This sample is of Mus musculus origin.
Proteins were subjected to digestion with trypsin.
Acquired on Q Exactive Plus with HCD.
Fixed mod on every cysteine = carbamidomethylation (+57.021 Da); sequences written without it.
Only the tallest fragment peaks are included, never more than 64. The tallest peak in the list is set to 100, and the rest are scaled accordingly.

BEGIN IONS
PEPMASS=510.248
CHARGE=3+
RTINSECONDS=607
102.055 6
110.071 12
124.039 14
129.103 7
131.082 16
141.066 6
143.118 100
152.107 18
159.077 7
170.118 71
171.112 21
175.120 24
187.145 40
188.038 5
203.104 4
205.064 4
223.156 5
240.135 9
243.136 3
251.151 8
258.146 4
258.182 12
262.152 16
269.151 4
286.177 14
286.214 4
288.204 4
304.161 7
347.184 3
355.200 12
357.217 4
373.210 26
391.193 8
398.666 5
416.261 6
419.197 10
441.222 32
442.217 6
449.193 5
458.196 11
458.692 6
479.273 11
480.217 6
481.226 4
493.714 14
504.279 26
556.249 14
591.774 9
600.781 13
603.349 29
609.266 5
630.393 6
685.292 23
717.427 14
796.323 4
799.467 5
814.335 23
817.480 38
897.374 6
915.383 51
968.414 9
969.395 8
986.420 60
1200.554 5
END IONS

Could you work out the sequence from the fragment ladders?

For the precursor at m/z 510.248 in charge state 3+, the neutral mass is 1527.722 Da.

y-ion ladder, read starting at the C-terminus, from H2O plus a proton (19.018):
y1 175.120: +156.102 = R
y2 304.161: +129.041 = E
y3 441.222: +137.061 = H
y4 556.249: +115.027 = D
y5 685.292: +129.043 = E
y6 814.335: +129.043 = E
y7 915.383: +101.048 = T
y8 986.420: +71.037 = A
y? 1200.554: +214.134 = perhaps L/I + T (order unknown)
Going from the last y ion to the whole peptide (MH+): 328.18 = an open gap

The b ladder begins at 1.007 (a proton) and is read from the N-terminus:
b2 171.112: +170.105 = perhaps A + V, or G + L/I (order unknown)
b3 258.146: +87.034 = S

Across the two ladders, b 258.146 to the complement of y 1200.554: 71.04 = A

These steps get as far as (170.105 Da)SA(214.134 Da)ATEEDHER, leaving the gaps open.

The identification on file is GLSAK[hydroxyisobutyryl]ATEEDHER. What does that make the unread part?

GL accounts for the 170.105 gap (calc. 170.106).
K[hydroxyisobutyryl] accounts for the 214.134 gap (calc. 214.132).
Peptide mass: 1527.717 Da (calculated).

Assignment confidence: 90%
Assignments: 102.06 [imm(E)], 110.07 [imm(H)], 131.08 [internal SA-CO], 141.07 [internal SA-H2O], 143.12 [a2], 159.08 [internal SA], 171.11 [b2], 175.12 [y1], 240.14 [b3-H2O], 258.15 [b3], 258.18 [internal AK[hydroxyisobutyryl]-CO], 286.18 [internal AK[hydroxyisobutyryl]], 304.16 [y2], 355.20 [internal SAK[hydroxyisobutyryl]-H2O], 357.22 [internal AK[hydroxyisobutyryl]A], 373.21 [internal SAK[hydroxyisobutyryl]], 398.67 [y6-H2O++], 441.22 [y3], 449.19 [y7-H2O++], 458.20 [y7++], 493.71 [y8++], 556.25 [y4], 591.77 [y9-H2O++], 600.78 [y9++], 685.29 [y5], 796.32 [y6-H2O], 814.34 [y6], 897.37 [y7-H2O], 915.38 [y7], 968.41 [y8-H2O], 969.40 [y8-NH3], 986.42 [y8], 1200.55 [y9]